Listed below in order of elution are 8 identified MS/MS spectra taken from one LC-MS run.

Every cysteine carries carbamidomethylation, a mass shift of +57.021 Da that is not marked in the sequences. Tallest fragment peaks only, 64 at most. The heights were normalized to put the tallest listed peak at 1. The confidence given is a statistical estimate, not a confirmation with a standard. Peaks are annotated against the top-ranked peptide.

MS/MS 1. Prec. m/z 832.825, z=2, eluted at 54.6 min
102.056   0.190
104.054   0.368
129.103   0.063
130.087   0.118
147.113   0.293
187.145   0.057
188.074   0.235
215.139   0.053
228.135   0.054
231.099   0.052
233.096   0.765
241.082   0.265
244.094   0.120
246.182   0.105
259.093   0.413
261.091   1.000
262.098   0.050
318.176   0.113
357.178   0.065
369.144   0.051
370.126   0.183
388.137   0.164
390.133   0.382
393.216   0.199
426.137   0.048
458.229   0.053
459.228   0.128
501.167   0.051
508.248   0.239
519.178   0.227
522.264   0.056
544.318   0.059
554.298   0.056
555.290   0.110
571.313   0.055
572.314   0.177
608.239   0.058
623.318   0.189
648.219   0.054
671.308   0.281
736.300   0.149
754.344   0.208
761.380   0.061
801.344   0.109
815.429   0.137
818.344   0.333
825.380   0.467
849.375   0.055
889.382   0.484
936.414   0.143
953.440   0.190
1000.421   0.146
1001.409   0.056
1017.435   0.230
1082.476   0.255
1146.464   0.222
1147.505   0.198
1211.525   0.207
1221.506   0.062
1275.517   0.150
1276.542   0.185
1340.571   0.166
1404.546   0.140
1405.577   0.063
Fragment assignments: 147.113 (y(1)), 246.182 (y(2)), 393.216 (y(3)), 508.248 (y(4)), 671.308 (y(5)), 818.344 (y(6)), 889.382 (y(7)), 1017.435 (y(8)), 1275.517 (y(10)), 261.091 (b(2)), 390.133 (b(3)), 519.178 (b(4)), 648.219 (b(5)), 129.103 (y(1)-H2O), 130.087 (y(1)-NH3), 754.344 (y(6)-CH4SO), 825.380 (y(7)-CH4SO), 953.440 (y(8)-CH4SO), 1000.421 (y(8)-NH3), 1211.525 (y(10)-CH4SO), 1340.571 (y(11)-CH4SO), 501.167 (b(4)-H2O), 233.096 (a(2)), 231.099 (internal-EE-CO), 241.082 (internal-EE-H2O), 259.093 (internal-EE), 370.126 (internal-EEE-H2O), 388.137 (internal-EEE), 426.137 (internal-M(ox)YD), 102.056 (imm E), 104.054 (imm M)
Interpretation: MEEEEQAM(ox)YDM(ox)VK
Confidence: 0.99

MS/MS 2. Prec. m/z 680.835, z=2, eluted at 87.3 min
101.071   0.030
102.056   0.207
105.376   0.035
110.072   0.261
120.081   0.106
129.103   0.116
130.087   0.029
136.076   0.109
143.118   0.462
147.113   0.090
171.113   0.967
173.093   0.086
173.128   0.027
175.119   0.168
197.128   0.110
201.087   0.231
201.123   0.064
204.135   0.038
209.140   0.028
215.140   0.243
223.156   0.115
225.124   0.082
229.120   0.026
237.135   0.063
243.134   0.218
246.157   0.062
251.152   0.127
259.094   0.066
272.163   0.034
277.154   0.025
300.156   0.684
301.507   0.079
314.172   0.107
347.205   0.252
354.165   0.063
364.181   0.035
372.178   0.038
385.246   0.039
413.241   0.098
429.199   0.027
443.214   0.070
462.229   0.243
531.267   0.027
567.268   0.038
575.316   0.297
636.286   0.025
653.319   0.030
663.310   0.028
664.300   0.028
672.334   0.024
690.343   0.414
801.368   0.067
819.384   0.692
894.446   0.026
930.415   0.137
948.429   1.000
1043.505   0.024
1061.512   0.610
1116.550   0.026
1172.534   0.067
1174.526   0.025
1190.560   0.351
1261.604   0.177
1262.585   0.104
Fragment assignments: 175.119 (y(1)), 246.157 (y(2)), 347.205 (y(3)), 462.229 (y(4)), 575.316 (y(5)), 690.343 (y(6)), 819.384 (y(7)), 948.429 (y(8)), 1061.512 (y(9)), 1190.560 (y(10)), 1261.604 (y(11)), 171.113 (b(2)), 300.156 (b(3)), 413.241 (b(4)), 672.334 (y(6)-H2O), 801.368 (y(7)-H2O), 930.415 (y(8)-H2O), 1043.505 (y(9)-H2O), 653.319 (b(6)-H2O), 143.118 (a(2)), 272.163 (a(3)), 385.246 (a(4)), 173.093 (internal-TA), 201.087 (internal-AE), 201.123 (internal-DL-CO), 215.140 (internal-EL-CO), 225.124 (internal-EL-H2O), 229.120 (internal-DL), 243.134 (internal-EL), 259.094 (internal-EE), 314.172 (internal-AEL), 354.165 (internal-ELE-H2O), 372.178 (internal-ELE), 443.214 (internal-AELE), 102.056 (imm E)
Interpretation: VAELEEDLDTAR
Confidence: 0.99

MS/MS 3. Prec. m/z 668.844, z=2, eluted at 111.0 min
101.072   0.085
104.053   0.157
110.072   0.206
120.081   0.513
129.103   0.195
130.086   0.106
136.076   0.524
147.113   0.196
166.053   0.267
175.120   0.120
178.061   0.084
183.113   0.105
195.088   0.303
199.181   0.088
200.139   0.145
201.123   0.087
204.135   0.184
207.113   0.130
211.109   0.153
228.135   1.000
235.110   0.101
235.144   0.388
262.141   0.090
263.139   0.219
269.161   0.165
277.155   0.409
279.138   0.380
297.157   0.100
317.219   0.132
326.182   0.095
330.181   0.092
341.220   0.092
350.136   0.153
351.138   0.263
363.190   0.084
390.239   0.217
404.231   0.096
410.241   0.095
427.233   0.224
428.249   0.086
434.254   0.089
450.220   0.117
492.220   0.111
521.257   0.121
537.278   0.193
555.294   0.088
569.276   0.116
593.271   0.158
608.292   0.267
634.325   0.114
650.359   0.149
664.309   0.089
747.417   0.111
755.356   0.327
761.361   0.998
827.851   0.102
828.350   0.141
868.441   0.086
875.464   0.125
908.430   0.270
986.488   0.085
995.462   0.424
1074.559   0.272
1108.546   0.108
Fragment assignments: 147.113 (y(1)), 492.220 (y(4)), 593.271 (y(5)), 664.309 (y(6)), 761.361 (y(7)), 908.430 (y(8)), 995.462 (y(9)), 1108.546 (y(10)), 228.135 (b(2)), 341.220 (b(3)), 428.249 (b(4)), 129.103 (y(1)-H2O), 130.086 (y(1)-NH3), 211.109 (b(2)-NH3), 410.241 (b(4)-H2O), 200.139 (a(2)), 101.072 (imm Q), 120.081 (imm F)
Interpretation: LNISFPATGCQK selected as M+1
Confidence: 0.90
Lower-ranked matches: VYAQQLTEWAK (prob. 0.05)
Looks chimeric with: GHSGAVM(ox)ELHYNTDGSMLFSASTDK/4 at m/z 668.55, with 195.088 (b(2)), 262.141 (y(2)), 363.190 (y(3)), 450.220 (y(4)), 521.257 (y(5)), 608.292 (y(6)), 755.356 (y(7)), 868.441 (y(8))

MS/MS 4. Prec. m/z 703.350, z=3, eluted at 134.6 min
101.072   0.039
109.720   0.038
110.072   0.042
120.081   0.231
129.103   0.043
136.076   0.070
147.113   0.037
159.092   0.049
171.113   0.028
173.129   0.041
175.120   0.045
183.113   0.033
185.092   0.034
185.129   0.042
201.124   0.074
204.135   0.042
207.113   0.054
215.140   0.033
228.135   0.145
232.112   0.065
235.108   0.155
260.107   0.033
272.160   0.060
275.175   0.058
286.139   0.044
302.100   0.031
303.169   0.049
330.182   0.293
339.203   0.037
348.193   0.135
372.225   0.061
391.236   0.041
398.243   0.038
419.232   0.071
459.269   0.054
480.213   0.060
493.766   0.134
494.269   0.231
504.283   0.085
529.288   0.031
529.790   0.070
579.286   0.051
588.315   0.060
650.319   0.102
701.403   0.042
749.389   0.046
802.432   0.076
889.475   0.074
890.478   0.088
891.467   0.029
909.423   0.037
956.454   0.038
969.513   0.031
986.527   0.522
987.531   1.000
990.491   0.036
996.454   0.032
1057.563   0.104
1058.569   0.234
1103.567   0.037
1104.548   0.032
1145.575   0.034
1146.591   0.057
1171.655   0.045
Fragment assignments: 147.113 (y(1)), 204.135 (y(2)), 480.213 (y(4)), 579.286 (y(5)), 650.319 (y(6)), 749.389 (y(7)), 909.423 (y(8)), 996.454 (y(9)), 990.491 (y(19) 2+), 228.135 (b(3)), 398.243 (b(5)), 129.103 (y(1)-H2O), 101.072 (a(2))
Interpretation: GAVIGIDLGTTNSCVAVM(ox)EGK
Confidence: 0.90
Looks chimeric with: FSIAPSTLELNGR/2 at m/z 702.88, with 175.120 (y(1)), 235.108 (b(2)), 348.193 (b(3)), 419.232 (b(4)), 459.269 (y(4)), 588.315 (y(5)), 889.475 (y(8)), 986.527 (y(9)), 1057.563 (y(10))

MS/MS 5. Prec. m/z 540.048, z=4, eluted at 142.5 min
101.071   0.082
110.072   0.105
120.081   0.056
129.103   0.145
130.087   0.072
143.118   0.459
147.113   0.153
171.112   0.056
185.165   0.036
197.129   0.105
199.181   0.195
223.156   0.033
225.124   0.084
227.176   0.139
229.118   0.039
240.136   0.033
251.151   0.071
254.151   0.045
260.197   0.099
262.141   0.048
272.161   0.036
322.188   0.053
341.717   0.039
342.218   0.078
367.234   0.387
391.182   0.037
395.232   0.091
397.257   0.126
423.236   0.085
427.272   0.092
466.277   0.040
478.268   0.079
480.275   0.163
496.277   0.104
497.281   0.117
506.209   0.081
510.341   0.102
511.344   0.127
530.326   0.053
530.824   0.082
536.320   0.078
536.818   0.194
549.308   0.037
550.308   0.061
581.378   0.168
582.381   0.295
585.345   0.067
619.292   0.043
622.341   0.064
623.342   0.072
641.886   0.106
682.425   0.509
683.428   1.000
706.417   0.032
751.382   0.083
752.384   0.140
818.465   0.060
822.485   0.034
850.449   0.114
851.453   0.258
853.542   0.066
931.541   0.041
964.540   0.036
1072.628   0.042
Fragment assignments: 262.141 (y(2)), 391.182 (y(3)), 506.209 (y(4)), 619.292 (y(5)), 822.485 (b(7)), 480.275 (b(8) 2+), 1072.628 (b(9)), 536.818 (b(9) 2+), 585.345 (b(10) 2+), 641.886 (b(11) 2+), 101.071 (imm Q), 110.072 (imm H)
Interpretation: LRDPLQVHLPIQQIDEKD
Confidence: 0.90

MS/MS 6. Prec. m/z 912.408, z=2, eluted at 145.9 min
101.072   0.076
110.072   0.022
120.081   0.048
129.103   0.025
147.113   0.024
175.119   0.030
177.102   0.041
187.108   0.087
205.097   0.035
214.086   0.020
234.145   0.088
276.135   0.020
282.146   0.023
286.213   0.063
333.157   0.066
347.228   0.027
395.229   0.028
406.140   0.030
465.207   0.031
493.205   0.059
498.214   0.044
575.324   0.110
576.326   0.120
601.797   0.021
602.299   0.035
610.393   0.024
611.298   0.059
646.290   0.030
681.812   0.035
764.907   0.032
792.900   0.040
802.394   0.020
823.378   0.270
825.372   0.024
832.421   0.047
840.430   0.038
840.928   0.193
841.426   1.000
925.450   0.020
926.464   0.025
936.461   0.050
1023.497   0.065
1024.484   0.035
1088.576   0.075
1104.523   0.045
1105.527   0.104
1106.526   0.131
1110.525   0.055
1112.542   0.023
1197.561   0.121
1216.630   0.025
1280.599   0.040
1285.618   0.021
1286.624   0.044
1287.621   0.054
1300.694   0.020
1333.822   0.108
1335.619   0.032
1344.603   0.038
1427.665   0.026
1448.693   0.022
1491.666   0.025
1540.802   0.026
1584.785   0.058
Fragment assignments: 175.119 (y(1)), 498.214 (y(3)), 611.298 (y(4)), 823.378 (y(6)), 936.461 (y(7)), 1023.497 (y(8)), 1110.525 (y(9)), 1197.561 (y(10)), 1344.603 (y(11)), 1491.666 (y(12)), 205.097 (b(2)), 333.157 (b(3)), 1280.599 (y(11)-CH4SO), 1427.665 (y(12)-CH4SO), 177.102 (a(2)), 101.072 (imm Q), 120.081 (imm F)
Interpretation: GFQFM(ox)SSSLPDICYR
Confidence: 0.99

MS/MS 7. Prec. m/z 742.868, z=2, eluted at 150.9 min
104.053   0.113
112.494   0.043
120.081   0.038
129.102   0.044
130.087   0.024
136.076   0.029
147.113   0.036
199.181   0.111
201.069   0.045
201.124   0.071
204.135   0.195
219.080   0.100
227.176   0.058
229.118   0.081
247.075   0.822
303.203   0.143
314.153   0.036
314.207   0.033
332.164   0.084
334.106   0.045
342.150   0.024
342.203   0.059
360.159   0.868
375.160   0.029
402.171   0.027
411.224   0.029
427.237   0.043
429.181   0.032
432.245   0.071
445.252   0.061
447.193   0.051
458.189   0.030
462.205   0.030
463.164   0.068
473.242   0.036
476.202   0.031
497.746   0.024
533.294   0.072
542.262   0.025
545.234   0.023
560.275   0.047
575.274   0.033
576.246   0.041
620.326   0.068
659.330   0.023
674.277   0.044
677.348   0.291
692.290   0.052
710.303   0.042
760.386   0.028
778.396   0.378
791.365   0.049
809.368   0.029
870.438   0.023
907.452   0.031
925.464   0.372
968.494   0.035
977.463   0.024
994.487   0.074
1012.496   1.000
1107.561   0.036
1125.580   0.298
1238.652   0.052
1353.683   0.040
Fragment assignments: 147.113 (y(1)), 204.135 (y(2)), 303.203 (y(3)), 432.245 (y(4)), 533.294 (y(5)), 620.326 (y(6)), 677.348 (y(7)), 778.396 (y(8)), 925.464 (y(9)), 1012.496 (y(10)), 1125.580 (y(11)), 1353.683 (y(13)), 247.075 (b(2)), 360.159 (b(3)), 473.242 (b(4)), 560.275 (b(5)), 129.102 (y(1)-H2O), 130.087 (y(1)-NH3), 659.330 (y(7)-H2O), 760.386 (y(8)-H2O), 907.452 (y(9)-H2O), 994.487 (y(10)-H2O), 497.746 (y(10)-H2O 2+), 1107.561 (y(11)-H2O), 342.150 (b(3)-H2O), 542.262 (b(5)-H2O), 219.080 (a(2)), 332.164 (a(3)), 199.181 (internal-LL-CO), 201.124 (internal-LS), 227.176 (internal-LL), 229.118 (internal-DL), 314.207 (internal-LLS), 342.203 (internal-DLL), 104.053 (imm M), 120.081 (imm F)
Interpretation: MDLLSFTGSTEVGK
Confidence: 0.99

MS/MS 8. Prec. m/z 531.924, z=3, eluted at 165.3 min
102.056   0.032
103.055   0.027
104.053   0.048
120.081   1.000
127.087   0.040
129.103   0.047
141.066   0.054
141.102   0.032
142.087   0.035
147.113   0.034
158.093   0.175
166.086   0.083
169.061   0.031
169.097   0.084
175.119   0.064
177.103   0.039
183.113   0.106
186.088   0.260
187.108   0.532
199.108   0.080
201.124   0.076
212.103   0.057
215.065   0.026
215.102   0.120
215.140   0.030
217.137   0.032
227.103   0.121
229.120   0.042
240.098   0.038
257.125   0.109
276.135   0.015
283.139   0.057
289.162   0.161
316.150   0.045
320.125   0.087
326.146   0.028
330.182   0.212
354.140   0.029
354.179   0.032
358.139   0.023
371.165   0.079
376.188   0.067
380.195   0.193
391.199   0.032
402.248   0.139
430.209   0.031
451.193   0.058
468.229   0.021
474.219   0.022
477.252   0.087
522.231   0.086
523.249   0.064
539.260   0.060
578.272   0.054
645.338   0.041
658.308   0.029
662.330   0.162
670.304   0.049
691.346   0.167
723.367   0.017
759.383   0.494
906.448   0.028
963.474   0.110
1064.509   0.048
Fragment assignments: 175.119 (y(1)), 289.162 (y(3)), 402.248 (y(4)), 662.330 (y(6)), 759.383 (y(7)), 380.195 (y(7) 2+), 906.448 (y(8)), 963.474 (y(9)), 215.102 (b(2)), 158.093 (y(1)-NH3), 670.304 (b(7)-H2O), 187.108 (a(2)), 199.108 (internal-PE-CO), 201.124 (internal-DL-CO), 215.140 (internal-LT), 227.103 (internal-PE), 229.120 (internal-DL), 316.150 (internal-SDL), 102.056 (imm E), 104.053 (imm M), 120.081 (imm F)
Interpretation: DVSDLTGFPEMLGGR
Confidence: 0.99

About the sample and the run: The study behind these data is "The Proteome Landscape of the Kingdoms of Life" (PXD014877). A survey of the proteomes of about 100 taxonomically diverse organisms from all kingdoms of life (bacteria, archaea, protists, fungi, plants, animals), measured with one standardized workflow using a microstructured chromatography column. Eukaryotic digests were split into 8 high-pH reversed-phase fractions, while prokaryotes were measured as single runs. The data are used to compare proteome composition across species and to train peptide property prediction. Conditions of this sample: organism: Gallus gallus; fraction: high-pH fraction 7. Proteins were digested with trypsin. Acquisition: HCD on Q Exactive.